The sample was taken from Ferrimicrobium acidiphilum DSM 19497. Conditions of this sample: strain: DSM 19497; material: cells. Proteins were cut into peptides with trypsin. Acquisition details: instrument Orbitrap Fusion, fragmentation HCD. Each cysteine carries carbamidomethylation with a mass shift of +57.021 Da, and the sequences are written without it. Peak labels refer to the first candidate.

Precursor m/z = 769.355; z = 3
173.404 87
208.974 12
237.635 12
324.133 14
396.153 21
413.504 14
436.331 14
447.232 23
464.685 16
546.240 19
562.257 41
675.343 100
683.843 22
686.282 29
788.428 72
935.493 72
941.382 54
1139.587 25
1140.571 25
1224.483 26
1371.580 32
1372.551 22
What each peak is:
ion	m/z
b3	396.153
y4	447.232
internal-PWFD	546.240
y5	562.257
y6	675.343
b11^2+	686.282
y7	788.428
y8	935.493
b7	941.382
y10	1139.587
b10	1224.483
b11	1371.580
Assignment: EHEPWFDPEGFFIIDNGTR
Confidence: 99%
Modifications: none
Molecular formula: C107H144N26O32
Theoretical neutral mass: 2305.0440 Da
Share of listed intensity explained: 68%
Bonds covered: 9 of 18
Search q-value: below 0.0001
Residues the ladder does not order: E1-E3, P4-D7, P8-E9, N16-R19